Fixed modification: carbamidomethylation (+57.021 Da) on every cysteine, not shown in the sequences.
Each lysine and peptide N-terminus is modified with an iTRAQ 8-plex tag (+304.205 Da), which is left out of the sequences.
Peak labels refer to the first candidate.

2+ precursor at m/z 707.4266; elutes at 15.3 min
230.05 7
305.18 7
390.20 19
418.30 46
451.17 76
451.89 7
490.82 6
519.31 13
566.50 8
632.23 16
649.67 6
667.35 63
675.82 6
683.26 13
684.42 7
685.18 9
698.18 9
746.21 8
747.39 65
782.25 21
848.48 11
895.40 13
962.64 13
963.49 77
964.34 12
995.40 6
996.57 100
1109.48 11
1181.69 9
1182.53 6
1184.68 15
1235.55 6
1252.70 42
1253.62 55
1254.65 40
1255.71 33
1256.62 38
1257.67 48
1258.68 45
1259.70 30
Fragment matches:
| m/z | ion |
|---|---|
| 996.57 | y6 |
| 963.49 | b6 |
| 451.17 | y1 |
| 747.39 | b4 |
| 667.35 | y3 |
| 418.30 | b1 |
| 782.25 | y4 |
| 390.20 | a1 |
| 632.23 | b3 |
| 519.31 | b2 |
| 895.40 | y5 |
| 964.34 | b6 M+1 |
| 848.48 | b5 |
| 698.18 | precursor-H2O++ |
| 566.50 | y2 |
Proposed sequence: ITLDTDK
Reliability: firm, 99%
Lower-ranked matches: n/a
PTMs: only the fixed ones
Molecular formula: C48[13C]14H108N14[15N]2O20
Calculated mass: 1412.8336 Da
Mass error: +3.6 ppm
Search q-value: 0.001
Order not fixed by the main ion series: none

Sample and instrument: In terms of species, the sample is from Saccharomyces cerevisiae. Digestion: trypsin. The fragments were produced by CID. Low-resolution MS/MS; allow 0.5 m/z on fragment masses.